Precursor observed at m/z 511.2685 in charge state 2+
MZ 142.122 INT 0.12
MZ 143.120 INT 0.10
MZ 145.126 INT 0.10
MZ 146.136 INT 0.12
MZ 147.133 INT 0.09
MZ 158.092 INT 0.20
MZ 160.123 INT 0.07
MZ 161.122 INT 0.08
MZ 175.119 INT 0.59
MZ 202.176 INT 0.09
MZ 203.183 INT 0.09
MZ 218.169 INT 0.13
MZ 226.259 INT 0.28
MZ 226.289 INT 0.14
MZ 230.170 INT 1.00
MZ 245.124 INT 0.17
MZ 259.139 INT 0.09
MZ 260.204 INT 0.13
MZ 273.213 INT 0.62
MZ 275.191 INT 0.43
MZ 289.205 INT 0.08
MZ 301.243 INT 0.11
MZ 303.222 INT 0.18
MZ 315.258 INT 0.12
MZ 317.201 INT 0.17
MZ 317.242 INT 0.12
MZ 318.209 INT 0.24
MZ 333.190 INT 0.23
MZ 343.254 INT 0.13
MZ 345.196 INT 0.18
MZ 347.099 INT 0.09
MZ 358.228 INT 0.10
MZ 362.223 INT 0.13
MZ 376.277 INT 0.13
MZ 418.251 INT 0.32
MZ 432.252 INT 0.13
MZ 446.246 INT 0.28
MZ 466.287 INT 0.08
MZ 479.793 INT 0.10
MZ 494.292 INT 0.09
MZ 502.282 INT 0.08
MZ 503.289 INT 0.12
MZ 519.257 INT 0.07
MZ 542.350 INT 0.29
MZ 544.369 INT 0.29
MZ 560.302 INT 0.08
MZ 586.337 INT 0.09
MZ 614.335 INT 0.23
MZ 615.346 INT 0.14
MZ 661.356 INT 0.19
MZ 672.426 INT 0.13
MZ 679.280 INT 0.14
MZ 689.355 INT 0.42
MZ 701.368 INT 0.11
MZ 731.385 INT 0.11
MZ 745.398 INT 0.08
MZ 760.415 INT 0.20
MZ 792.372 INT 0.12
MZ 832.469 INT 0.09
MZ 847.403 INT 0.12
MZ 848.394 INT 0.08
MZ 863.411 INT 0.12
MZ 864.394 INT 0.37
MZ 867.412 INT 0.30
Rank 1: [TMT6plex]-LC[Carbamidomethyl]GEASR, 0.85
PTMs: a TMT 6/10/11-plex tag on the N-terminus and carbamidomethylation on C2 | Theoretical neutral mass: 1020.5225 Da | Error: -0.1 ppm | Explained intensity: 32% | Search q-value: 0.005 | Protein match: Leucine-rich repeat-containing protein 41 (LRRC41, Q15345) | Protein's organism: Homo sapiens | Neutral mass: 1020.522 Da
Identified fragments: 175.12 (y1); 333.19 (y3); 519.26 (y5); 679.28 (y6); 343.25 (b1); 503.29 (b2); 560.30 (b3); 689.36 (b4); 847.40 (b6); 158.09 (y1-NH3); 245.12 (y2-NH3); 315.26 (a1); 661.36 (a4); 347.10 (C[Carbamidomethyl]GE internal); 230.17 (cleaved tag)

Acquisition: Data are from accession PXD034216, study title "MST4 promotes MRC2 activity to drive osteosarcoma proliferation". This one is from Homo sapiens. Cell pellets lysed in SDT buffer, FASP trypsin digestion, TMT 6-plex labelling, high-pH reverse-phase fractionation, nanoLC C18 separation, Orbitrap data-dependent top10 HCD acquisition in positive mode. Sample conditions: strain: SaOS-2; material: osteosarcoma cells; tmt mix: MST4 overexpression and empty vector control, three replicates each. Digested with trypsin. Instrument: Orbitrap Fusion, HCD.